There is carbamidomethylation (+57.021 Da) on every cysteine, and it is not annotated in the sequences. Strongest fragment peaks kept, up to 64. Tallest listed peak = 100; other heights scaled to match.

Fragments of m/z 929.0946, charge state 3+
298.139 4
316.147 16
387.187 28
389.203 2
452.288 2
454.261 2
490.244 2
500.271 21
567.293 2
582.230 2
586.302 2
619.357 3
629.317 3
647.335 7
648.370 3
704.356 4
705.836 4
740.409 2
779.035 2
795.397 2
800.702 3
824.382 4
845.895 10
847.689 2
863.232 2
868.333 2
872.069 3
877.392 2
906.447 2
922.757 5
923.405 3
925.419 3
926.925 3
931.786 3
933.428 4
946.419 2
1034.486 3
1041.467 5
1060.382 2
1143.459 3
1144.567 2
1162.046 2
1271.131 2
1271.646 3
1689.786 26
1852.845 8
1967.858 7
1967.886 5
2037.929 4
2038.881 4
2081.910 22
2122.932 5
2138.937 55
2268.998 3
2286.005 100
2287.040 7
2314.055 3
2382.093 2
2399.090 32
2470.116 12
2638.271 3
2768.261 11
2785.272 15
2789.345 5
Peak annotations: 298.139 (b3-H2O), 316.147 (b3), 387.187 (b4), 500.271 (b5), 647.335 (b6), 704.356 (b7), 923.405 (precursor-NH3(3+)), 926.925 (y16(2+)), 933.428 (b9), 1041.467 (y18(2+)), 1689.786 (y15), 1852.845 (b18), 1967.886 (y17), 2081.910 (y18), 2138.937 (y19), 2268.998 (b21-H2O), 2286.005 (y20), 2287.040 (b21), 2382.093 (b22-H2O), 2399.090 (y21), 2470.116 (y22), 2785.272 (precursor)
Top hit: DSLAIFGNDYPTEDGTGVRDYIHVM - highly likely, 90%
Calculated monoisotopic mass: 2784.2701 Da
Share of listed intensity explained: 74%
Source protein: UDP-glucose 4-epimerase (galE, P09147)
Location: 213-237
Precursor neutral mass: 2784.262 Da
Residues whose order the peaks leave open: D1-L3, P11-V18, R19-Y21, I22-M25

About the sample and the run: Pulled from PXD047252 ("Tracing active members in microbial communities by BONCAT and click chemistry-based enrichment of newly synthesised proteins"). The study covers Saccharomyces cerevisiae and Escherichia coli str. K-12 substr. W3110. Recorded for this sample: extract: newly synthesised protein eluate (amino acid-blocked streptavidin beads). The protein sample was treated with trypsin for digestion. Acquisition was done on Bruker Daltonics timsTOF series.